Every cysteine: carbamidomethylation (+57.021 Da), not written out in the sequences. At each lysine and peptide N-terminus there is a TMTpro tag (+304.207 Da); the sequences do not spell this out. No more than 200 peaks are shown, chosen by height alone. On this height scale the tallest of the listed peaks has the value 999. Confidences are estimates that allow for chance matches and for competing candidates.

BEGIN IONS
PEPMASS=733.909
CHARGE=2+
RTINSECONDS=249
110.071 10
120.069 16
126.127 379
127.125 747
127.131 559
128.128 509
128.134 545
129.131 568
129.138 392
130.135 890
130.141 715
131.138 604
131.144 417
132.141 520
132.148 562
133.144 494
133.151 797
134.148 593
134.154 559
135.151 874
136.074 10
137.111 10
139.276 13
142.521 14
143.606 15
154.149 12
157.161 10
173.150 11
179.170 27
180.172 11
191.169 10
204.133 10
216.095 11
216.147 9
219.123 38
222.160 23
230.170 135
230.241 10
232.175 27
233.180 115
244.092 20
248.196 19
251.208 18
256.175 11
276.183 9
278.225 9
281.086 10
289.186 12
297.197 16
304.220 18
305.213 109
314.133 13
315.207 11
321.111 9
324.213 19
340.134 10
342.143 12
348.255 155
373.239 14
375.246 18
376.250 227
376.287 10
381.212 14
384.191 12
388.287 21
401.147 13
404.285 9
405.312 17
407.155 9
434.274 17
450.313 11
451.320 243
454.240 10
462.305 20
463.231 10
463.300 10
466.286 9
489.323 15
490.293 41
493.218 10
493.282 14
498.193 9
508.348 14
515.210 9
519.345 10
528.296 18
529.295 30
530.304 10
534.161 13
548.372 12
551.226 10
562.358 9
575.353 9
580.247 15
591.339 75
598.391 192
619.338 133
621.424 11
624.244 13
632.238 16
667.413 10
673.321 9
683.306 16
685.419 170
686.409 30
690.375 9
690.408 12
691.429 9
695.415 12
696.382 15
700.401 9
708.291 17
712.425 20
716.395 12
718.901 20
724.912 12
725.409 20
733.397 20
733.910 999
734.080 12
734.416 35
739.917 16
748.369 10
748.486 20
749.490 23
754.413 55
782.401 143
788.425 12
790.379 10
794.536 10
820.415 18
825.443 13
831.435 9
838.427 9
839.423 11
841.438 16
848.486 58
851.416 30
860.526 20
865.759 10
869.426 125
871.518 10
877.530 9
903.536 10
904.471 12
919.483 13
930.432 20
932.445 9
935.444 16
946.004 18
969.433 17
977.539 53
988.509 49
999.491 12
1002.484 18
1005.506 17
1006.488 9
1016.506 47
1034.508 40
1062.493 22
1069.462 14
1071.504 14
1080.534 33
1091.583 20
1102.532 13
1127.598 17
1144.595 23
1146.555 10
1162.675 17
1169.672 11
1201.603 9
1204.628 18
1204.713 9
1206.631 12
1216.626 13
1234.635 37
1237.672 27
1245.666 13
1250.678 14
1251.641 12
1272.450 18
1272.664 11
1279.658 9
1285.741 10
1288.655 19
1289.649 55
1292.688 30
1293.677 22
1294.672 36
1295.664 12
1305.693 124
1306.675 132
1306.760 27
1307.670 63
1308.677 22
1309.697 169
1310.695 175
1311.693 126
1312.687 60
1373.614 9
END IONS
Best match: ANEYSFK [very strong, 99%]
Modified residues: only the fixed ones
Molecular formula: C55[13C]14H105N11[15N]4O19
Theoretical neutral mass: 1465.8062 Da
Share of listed intensity explained: 81%
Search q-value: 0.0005
Organism: Homo sapiens
Measured neutral mass: 1465.803 Da
Residues the ladder does not order: none
Fragment annotation:
reporter ion: 126.13
reporter ion: 127.13
reporter ion: 127.13
reporter ion: 128.13
reporter ion: 128.13
reporter ion: 129.13
reporter ion: 129.14
reporter ion: 130.14
reporter ion: 130.14
reporter ion: 131.14
reporter ion: 131.14
reporter ion: 132.14
reporter ion: 132.15
reporter ion: 133.14
reporter ion: 133.15
reporter ion: 134.15
reporter ion: 134.15
reporter ion: 135.15
imm Y: 136.07
int NE: 244.09
cleaved tag: 305.21
a1: 348.26
b1: 376.25
int NEY: 407.16
y1: 451.32
a2: 462.31
b2: 490.29
a3: 591.34
y2: 598.39
b3: 619.34
y3-H2O: 667.41
y3: 685.42
p-H2O++: 724.91
p-NH3++: 725.41
p++: 733.91
p++ iso1: 734.42
b4: 782.40
a5: 841.44
y4: 848.49
b5-H2O: 851.42
b5: 869.43
y5: 977.54
a6: 988.51
b6-NH3: 999.49
b6: 1016.51
y6: 1091.58

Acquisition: Organism of origin: Homo sapiens. Recorded for this sample: run type: fraction series; material: spinal cord tissue; extract: high-pH reversed-phase peptide fraction; fraction: 86. The proteins were cleaved with trypsin. Mass spectrometer Orbitrap Astral, fragmentation HCD.